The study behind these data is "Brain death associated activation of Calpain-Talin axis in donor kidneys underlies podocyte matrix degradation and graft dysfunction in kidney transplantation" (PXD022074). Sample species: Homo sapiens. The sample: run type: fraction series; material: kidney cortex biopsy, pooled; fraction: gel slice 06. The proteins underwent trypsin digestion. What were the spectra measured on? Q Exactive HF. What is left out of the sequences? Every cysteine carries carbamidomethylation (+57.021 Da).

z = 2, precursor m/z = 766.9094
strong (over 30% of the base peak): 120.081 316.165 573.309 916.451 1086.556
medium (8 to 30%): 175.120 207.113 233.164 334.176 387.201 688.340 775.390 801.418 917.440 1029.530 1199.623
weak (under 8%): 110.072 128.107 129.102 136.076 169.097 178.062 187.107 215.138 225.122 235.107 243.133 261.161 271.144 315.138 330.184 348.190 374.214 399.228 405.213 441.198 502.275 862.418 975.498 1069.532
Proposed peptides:
- VSFLGLDLDAQQAR (confidence 0.99)
Calculated mass: 1531.7995 Da
Intensity explained: 85%
Species: Homo sapiens
Measured neutral mass: 1531.804 Da
Order taken from the database: V1-S2, Q12-A13
Fragment matches: 120.081 -> imm(F) | 1086.556 -> y10 | 916.451 -> y8 | 316.165 -> b3-18 | 573.309 -> y5 | 688.340 -> y6 | 801.418 -> y7 | 233.164 -> int FL-28 | 1029.530 -> y9 | 1199.623 -> y11 | 175.120 -> y1 | 334.176 -> b3 | 207.113 -> int SF-28 | 261.161 -> int FL | 187.107 -> b2 | 502.275 -> y4 | 374.214 -> y3 | 235.107 -> int SF | 405.213 -> int SFLG | 169.097 -> b2-18 | 1069.532 -> y10-17 | 348.190 -> int SFL